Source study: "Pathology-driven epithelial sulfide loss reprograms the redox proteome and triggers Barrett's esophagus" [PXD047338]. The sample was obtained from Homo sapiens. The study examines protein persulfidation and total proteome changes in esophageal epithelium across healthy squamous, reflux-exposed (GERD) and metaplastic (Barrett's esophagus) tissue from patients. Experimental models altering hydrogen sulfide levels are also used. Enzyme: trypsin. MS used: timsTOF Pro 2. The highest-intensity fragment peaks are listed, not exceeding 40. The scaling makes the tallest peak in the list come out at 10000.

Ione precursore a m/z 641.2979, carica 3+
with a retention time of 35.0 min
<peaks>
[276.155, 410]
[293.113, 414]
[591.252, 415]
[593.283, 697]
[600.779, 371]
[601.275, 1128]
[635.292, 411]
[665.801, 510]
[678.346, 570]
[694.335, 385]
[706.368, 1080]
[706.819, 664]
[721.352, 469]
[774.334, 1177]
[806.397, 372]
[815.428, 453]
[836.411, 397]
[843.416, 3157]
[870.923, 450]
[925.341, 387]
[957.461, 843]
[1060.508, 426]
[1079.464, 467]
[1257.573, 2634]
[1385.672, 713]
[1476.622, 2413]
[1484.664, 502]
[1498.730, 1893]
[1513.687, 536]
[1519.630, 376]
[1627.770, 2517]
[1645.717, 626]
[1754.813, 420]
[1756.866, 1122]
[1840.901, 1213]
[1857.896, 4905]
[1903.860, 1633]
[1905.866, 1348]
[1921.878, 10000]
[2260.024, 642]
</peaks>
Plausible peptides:
  SFRW[Oxidation]LHNEDQM[Oxidation]AVEK (confidence 65%)
  another sequence or form (confidence 35%)
Observed mass: 1920.872 Da
Ion assignments:
276.155  y2+ +EK
721.352  y6+
1079.464  y9+ +NED
593.283  b4+
706.368  b5+ +L
843.416  b6+ +H
957.461  b7+ +N
601.275  b9++ +ED
1476.622  b11+ +QM[Oxidation]
774.334  b12++ +A
1513.687  y12-H2O+
815.428  a6+
635.292  parent-H2O+++
1921.878  parent+